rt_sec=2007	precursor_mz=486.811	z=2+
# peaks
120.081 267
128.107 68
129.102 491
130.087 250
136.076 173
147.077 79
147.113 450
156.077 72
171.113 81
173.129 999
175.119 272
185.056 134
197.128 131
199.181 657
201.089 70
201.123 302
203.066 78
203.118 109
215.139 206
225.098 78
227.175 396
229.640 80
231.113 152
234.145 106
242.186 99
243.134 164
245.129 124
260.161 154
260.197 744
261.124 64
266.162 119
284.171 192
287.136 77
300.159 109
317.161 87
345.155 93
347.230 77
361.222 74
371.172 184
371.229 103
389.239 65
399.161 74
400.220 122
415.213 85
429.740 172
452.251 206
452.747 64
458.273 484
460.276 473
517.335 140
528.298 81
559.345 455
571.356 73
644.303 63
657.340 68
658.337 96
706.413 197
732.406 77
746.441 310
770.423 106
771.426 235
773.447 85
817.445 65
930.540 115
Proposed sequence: LLTKEQLK
Certainty: about even
Measured neutral mass: 971.607 Da
Assignments: 147.113 = y1; 260.197 = y2; 746.441 = y6; 227.175 = b2; 129.102 = y1-18; 130.087 = y1-17; 242.186 = y2-18; 371.229 = y3-17; 199.181 = a2

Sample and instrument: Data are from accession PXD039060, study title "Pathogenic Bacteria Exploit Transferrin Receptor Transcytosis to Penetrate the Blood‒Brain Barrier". The sample derives from Homo sapiens. Proteins were subjected to digestion with trypsin. Spectra were recorded on Q Exactive HF using HCD fragmentation.